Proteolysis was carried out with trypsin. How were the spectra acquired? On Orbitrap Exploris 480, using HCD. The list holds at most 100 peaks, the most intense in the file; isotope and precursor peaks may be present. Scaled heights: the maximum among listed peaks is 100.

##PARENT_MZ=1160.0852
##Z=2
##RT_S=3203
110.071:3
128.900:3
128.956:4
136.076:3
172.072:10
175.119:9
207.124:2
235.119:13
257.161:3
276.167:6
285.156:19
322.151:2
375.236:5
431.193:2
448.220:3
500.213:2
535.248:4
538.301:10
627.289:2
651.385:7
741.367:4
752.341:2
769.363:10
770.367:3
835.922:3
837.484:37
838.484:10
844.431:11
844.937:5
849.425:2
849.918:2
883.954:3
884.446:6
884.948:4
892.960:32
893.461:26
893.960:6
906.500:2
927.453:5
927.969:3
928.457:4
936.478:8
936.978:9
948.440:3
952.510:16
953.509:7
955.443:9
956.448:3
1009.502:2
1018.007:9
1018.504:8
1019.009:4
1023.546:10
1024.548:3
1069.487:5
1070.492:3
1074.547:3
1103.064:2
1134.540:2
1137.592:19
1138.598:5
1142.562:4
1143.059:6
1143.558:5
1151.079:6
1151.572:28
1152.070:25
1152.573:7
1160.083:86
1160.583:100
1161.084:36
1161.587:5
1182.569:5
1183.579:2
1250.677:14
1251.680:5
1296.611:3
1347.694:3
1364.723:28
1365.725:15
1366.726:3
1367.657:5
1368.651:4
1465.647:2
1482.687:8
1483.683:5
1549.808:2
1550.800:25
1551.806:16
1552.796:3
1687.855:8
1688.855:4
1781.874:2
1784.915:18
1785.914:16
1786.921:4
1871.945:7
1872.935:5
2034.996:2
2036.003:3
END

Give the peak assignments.
1160.583 [precursor++ isotope]; 1160.083 [precursor++]; 837.484 [y(7)+]; 1161.084 [precursor++ 2nd isotope]; 892.960 [y(15)++]; 1151.572 [precursor-NH3++]; 1364.723 [y(12)+]; 893.461 [y(15)++ isotope]; 1550.800 [y(13)+]; 1152.070 [precursor-NH3++ isotope]; 285.156 [b(3)+]; 1137.592 [y(10)+]; 1784.915 [y(15)+]; 1785.914 [y(15)+ isotope]; 1551.806 [y(13)+ isotope]; 952.510 [y(8)+]; 1365.725 [y(12)+ isotope]; 1250.677 [y(11)+]; 235.119 [internal PH]; 844.431 [y(14)++]; 769.363 [b(7)+]; 172.072 [b(2)+]; 538.301 [y(4)+]; 838.484 [y(7)+ isotope]; 1023.546 [y(9)+]; 1018.007 [y(17)++]; 955.443 [b(8)+]; 936.978 [y(16)++ isotope]; 175.119 [y(1)+]; 936.478 [y(16)++]; 1687.855 [y(14)+]; 1482.687 [b(13)+]; 1018.504 [y(17)++ isotope]; 1871.945 [y(16)+]; 953.509 [y(8)+ isotope]; 1152.573 [precursor-NH3++ 2nd isotope]; 651.385 [y(5)+]; 1151.079 [precursor-H2O++]; 884.446 [y(15)-NH3++]; 893.960 [y(15)++ 2nd isotope]; 276.167 [y(2)+]; 1138.598 [y(10)+ isotope]; 1182.569 [b(10)+]; 375.236 [y(3)+]; 927.453 [a(8)+]; 1069.487 [b(9)+]; 844.937 [y(14)++ isotope]; 1872.935 [y(16)+ isotope]; 1367.657 [b(12)+]; 1483.683 [b(13)+ isotope]; 1161.587 [precursor++ 3rd isotope]; 1251.680 [y(11)+ isotope]; 535.248 [b(5)+]; 1688.855 [y(14)+ isotope]; 1019.009 [y(17)++ 2nd isotope]; 928.457 [a(8)+ isotope]; 741.367 [a(7)+]; 884.948 [y(15)-NH3++ isotope]; 1786.921 [y(15)+ 2nd isotope]; 1368.651 [b(12)+ isotope]; 956.448 [b(8)+ isotope]; 883.954 [y(15)-H2O++]; 2036.003 [y(17)+ isotope]; 1074.547 [y(18)++]; 1347.694 [y(12)-NH3+]; 110.071 [imm H]; 835.922 [y(14)-NH3++]; 1070.492 [b(9)+ isotope]; 136.076 [imm Y]; 257.161 [a(3)+]; 1296.611 [b(11)+]; 927.969 [y(16)-NH3++]; 448.220 [b(4)+]; 1366.726 [y(12)+ 2nd isotope]; 770.367 [b(7)+ isotope]; 1024.548 [y(9)+ isotope]; 207.124 [internal PH-CO]; 1103.064 [y(19)++]; 1781.874 [b(16)+]; 1009.502 [y(17)-NH3++]; 1183.579 [b(10)+ isotope]; 1465.647 [b(13)-NH3+]; 431.193 [b(4)-NH3+]; 322.151 [internal SPH]; 2034.996 [y(17)+]; 752.341 [b(7)-NH3+]

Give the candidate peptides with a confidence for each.
NGIYSPHWNLNAN[Deamidated]SVIYVTR (90%)

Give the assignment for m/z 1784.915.
m/z 1784.915 corresponds to y(15)+, i.e. the last 15 residues (PHWNLNANSVIYVTR), charge 1+.

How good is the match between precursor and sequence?
The calculated m/z comes out at 1160.0795, for an error of +4.9 ppm.

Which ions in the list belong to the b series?
b2, b3, b4, b5, b7, b8, b9, b10, b11, b12, b13 and b16.

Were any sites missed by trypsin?
Zero missed sites.